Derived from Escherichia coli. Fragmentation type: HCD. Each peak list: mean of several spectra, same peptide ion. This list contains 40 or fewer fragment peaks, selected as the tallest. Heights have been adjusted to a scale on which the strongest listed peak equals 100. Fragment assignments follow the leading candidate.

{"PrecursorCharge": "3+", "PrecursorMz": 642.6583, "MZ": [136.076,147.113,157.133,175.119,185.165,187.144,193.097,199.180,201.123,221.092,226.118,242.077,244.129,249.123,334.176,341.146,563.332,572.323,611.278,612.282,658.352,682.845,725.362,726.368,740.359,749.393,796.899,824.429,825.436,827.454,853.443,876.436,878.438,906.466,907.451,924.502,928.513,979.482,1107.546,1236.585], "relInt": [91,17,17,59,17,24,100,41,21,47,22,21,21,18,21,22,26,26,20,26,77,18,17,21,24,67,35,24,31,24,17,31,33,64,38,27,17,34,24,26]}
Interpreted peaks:
- a2, 193.097
- immonium Y, 136.076
- y6, 749.393
- y1, 175.119
- b2, 221.092
- y13^2, 796.899
- y8, 979.482
- y7, 878.438
- b15^2, 876.436
- y10, 1236.585
- y4, 563.332
- y9, 1107.546
- y12^2, 740.359
- b3, 334.176
- internal-DK, 244.129
- y11^2, 682.845
- y14^2, 853.443
Best match: GYILDKEQTEGELQFR [99%]
Bond coverage: 11 of 15
Source protein: Type I restriction enzyme EcoKI endonuclease subunit (hsdR, P08956)
Residues: 579-594
Organism: Escherichia coli
Order taken from the database: G1-Y2, G11-E12, L13-F15